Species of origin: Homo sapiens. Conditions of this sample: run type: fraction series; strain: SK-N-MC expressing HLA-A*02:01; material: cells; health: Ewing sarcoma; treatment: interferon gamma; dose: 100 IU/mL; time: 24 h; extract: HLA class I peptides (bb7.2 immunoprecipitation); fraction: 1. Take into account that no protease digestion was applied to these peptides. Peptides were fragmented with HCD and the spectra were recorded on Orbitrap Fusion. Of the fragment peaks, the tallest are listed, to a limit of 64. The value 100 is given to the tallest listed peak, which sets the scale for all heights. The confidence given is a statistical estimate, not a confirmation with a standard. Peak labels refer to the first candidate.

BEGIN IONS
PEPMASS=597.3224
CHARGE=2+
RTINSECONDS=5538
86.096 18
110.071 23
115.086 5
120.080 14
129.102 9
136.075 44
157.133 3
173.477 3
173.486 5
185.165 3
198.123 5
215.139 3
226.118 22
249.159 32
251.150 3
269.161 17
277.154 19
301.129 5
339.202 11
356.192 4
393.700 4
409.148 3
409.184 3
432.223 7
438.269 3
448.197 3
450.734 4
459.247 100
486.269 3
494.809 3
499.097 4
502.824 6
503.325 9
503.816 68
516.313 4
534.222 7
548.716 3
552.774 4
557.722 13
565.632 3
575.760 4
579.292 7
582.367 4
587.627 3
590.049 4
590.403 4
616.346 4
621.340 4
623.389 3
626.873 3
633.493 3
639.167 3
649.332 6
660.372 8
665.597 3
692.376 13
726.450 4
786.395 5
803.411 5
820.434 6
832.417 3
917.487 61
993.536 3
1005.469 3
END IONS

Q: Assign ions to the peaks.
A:
| m/z | ion |
|---|---|
| 86.10 | Imm-L/I |
| 110.07 | Imm-H |
| 120.08 | Imm-F |
| 136.08 | Imm-Y |
| 198.12 | PQ-CO internal |
| 226.12 | PQ internal |
| 249.16 | a2 |
| 251.15 | y2-H2O |
| 269.16 | y2 |
| 277.15 | b2 |
| 301.13 | YH internal |
| 339.20 | LPQ internal |
| 356.19 | b3-H2O |
| 432.22 | y3 |
| 448.20 | FYH internal |
| 450.73 | y7-NH3++ |
| 459.25 | y7++ |
| 486.27 | PQLF internal |
| 579.29 | y4 |
| 649.33 | PQLFY internal |
| 692.38 | y5 |
| 786.40 | PQLFYH internal |
| 803.41 | y6-NH3 |
| 820.43 | y6 |
| 917.49 | y7 |

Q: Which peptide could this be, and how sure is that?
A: YLPQLFYHL (prob. 99%)

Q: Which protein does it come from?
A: TBC1 domain family member 19 (TBC1D19, Q8N5T2), residues 425 to 433.

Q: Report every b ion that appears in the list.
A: b2.